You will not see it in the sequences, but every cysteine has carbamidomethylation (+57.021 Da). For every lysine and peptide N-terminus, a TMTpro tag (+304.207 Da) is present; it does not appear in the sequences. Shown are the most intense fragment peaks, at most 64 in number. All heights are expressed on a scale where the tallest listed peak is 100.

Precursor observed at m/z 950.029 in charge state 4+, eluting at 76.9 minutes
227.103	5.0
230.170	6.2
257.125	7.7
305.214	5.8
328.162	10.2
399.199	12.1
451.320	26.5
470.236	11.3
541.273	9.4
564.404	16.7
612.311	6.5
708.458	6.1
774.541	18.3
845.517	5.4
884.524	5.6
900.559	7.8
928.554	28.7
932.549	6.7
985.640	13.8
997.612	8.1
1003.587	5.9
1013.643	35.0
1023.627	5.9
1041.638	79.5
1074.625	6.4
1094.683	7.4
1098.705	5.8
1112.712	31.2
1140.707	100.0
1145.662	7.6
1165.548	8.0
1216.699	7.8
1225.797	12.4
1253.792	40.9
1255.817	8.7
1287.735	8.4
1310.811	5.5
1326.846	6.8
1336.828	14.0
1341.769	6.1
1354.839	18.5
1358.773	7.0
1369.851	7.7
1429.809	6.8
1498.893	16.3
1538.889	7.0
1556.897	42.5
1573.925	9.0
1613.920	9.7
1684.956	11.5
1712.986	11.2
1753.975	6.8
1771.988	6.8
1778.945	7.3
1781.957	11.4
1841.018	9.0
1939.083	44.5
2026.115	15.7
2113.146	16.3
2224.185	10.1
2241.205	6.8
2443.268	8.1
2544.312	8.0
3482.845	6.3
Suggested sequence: RPTPATLVLTSDQSSPEVDEDRIPNPLLK (0.99)
Modified residues: only the fixed ones; Calculated mass: 3796.0868 Da; Share of listed intensity explained: 76%; Backbone bonds with an ion: 17 of 28; Protein: Protein phosphatase 1 regulatory subunit 1A (Ppp1r1a, P19103); Precursor neutral mass: 3796.087 Da
Peaks accounted for: 227.103 -> internal PE, 305.214 -> whole tag, 451.320 -> y1, 564.404 -> y2, 774.541 -> y4, 900.559 -> a6, 928.554 -> b6, 985.640 -> y6, 1013.643 -> a7, 1023.627 -> b7-H2O, 1041.638 -> b7, 1112.712 -> a8, 1140.707 -> b8, 1225.797 -> a9, 1253.792 -> b9, 1326.846 -> a10, 1336.828 -> b10-H2O, 1354.839 -> b10, 1369.851 -> y9, 1498.893 -> y10, 1538.889 -> b12-H2O, 1556.897 -> b12, 1613.920 -> y11, 1684.956 -> b13, 1712.986 -> y12, 1753.975 -> b14-H2O, 1771.988 -> b14, 1841.018 -> b15-H2O, 1939.083 -> y14, 2026.115 -> y15, 2113.146 -> y16, 2224.185 -> y17-NH3, 2241.205 -> y17, 2443.268 -> y19, 2544.312 -> y20

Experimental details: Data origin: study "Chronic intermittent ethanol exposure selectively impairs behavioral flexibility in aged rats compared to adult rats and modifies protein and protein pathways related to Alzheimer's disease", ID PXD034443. Taxon: Rattus norvegicus. Enzymatic digestion was performed using trypsin. Acquired on Q Exactive HF.